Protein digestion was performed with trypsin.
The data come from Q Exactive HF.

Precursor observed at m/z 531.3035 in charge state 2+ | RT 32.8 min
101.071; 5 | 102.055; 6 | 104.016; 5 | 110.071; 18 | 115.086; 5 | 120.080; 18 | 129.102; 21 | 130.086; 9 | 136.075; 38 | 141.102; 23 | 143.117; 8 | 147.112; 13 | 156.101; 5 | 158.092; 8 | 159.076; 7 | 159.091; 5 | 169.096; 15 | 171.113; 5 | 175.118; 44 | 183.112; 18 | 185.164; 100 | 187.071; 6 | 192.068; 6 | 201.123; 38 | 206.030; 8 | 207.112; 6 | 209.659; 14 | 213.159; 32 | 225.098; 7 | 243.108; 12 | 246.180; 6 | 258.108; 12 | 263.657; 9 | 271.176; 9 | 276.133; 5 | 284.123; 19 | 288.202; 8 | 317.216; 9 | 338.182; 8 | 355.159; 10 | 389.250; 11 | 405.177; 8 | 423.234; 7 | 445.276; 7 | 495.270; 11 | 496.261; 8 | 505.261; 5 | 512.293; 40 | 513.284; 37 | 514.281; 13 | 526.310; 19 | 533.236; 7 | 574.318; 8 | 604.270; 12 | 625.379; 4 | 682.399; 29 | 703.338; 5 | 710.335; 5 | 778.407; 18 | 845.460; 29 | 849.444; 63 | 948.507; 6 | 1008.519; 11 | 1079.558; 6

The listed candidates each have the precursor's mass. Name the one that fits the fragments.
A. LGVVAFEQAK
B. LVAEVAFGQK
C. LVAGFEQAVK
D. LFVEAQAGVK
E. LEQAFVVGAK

C - LVAGFEQAVK.

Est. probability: 0.99
What each peak is: immonium Q at 101.071, immonium E at 102.055, immonium F at 120.080, y(1)-H2O at 129.102, y(1)-NH3 at 130.086, y(1) at 147.112, a(2) at 185.164, b(2) at 213.159, y(2) at 246.180, int. AGF at 276.133, y(3) at 317.216, int. FEQ at 405.177, y(4) at 445.276, y(5) at 574.318, y(7) at 778.407, y(8) at 849.444, y(9) at 948.507
Apparently also in the isolation window: EVPADAYYGVHTLR/3 at m/z 530.93, with y(1) at 175.118, y(2) at 288.202, y(3) at 389.250, y(4) at 526.310, y(5) at 625.379, y(6) at 682.399, y(7) at 845.460, y(8) at 1008.519, y(9) at 1079.558